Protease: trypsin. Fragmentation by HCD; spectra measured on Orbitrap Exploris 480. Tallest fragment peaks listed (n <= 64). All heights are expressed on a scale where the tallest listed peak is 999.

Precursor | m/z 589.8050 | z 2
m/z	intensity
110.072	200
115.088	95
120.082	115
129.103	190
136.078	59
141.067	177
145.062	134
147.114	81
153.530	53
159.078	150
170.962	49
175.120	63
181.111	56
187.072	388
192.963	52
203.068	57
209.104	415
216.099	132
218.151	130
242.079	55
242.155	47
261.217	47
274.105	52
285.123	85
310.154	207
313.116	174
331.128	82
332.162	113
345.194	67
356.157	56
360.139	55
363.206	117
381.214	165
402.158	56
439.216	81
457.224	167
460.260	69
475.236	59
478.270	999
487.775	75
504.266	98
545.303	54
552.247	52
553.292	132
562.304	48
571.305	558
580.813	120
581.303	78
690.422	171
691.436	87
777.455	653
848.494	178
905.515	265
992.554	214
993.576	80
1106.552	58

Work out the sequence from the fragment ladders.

A neutral mass of 1177.595 Da follows from the precursor at m/z 589.8050 with charge 2+.

y series read C-terminus first; origin at water plus a proton (19.018):
y1 147.114: +128.096 = K
y2 218.151: +71.037 = A
y3 381.214: +163.063 = Y
y4 478.270: +97.056 = P
y6 690.422: +212.152 = possibly L/I + V (order not shown)
y7 777.455: +87.033 = S
y8 848.494: +71.039 = A
y9 905.515: +57.021 = G
y10 992.554: +87.039 = S
Remaining mass between the last y ion and MH+: 186.05 = possibly A + D, or E + G (order not shown)

b series from the N-terminal end, starting value H+ (1.007):
b? 187.072: +186.065 = possibly W, or A + D, or E + G (order not shown)
b? 274.105: +87.033 = S
b? 331.128: +57.023 = G

These steps get as far as {186.065}SGAS{212.152}PYAK, leaving the gaps open.

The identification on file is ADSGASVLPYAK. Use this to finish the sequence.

186.065 Da is AD, whose residues add up to 186.064.
212.152 Da is VL, whose residues add up to 212.152.
Whole peptide: calculated 1177.598 Da, measured 1177.595.

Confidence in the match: probable
Peak labels:
- y_1 +K, 147.11
- y_2 +A, 218.15
- y_3 +Y, 381.21
- y_4 +P, 478.27
- y_6 +VL, 690.42
- y_7 +S, 777.46
- y_8 +A, 848.49
- y_9 +G, 905.52
- y_10 +S, 992.55
- b_2 +AD, 187.07
- b_3 +S, 274.11
- b_4 +G, 331.13
- y_1-H2O, 129.10
- y_3-H2O, 363.21
- y_4-H2O, 460.26
- y_10-H2O^2+, 487.78
- b_4-H2O, 313.12
- a_2, 159.08
- internal SG, 145.06
- internal DS, 203.07
- internal SGA, 216.10
- internal PYA, 332.16
- imm. Y, 136.08